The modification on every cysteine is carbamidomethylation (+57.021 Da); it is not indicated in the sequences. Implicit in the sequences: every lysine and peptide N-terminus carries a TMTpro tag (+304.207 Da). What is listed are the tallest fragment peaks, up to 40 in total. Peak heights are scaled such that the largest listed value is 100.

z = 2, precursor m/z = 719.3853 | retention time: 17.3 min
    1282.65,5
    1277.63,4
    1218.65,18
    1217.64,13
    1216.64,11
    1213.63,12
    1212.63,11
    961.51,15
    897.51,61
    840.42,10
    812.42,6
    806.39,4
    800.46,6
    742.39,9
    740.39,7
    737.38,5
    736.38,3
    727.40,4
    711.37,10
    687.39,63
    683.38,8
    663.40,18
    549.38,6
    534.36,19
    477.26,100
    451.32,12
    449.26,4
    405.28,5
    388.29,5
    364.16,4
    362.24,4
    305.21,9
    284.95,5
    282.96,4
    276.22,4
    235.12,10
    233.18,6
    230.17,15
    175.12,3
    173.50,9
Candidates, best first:
1. GDPHEM[Oxidation]K	98%
Mods: oxidation on M6
Calculated monoisotopic mass: 1436.7579 Da
Precursor error: -1.3 ppm
Share of listed intensity explained: 66%
Bond coverage: 5 of 6
Observed mass: 1436.756 Da
What each peak is:
| m/z | ion |
|---|---|
| 477.26 | b2 |
| 687.39 | precursor-CH4SO^2+ |
| 897.51 | y5-CH4SO |
| 534.36 | y2-CH4SO |
| 663.40 | y3-CH4SO |
| 961.51 | y5 |
| 451.32 | y1 |
| 840.42 | b5 |
| 711.37 | b4 |
| 305.21 | cleaved tag |
| 683.38 | a4 |
| 800.46 | y4-CH4SO |
| 812.42 | a5 |
| 362.24 | b1 |
| 364.16 | int(PHE) |
| 727.40 | y3 |

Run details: This one is from Rattus norvegicus. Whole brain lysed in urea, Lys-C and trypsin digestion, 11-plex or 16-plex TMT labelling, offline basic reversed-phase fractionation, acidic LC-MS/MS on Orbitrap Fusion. Experimental condition: material: whole brain. Protein cleavage by trypsin. How were the spectra acquired? On Orbitrap Fusion, using HCD.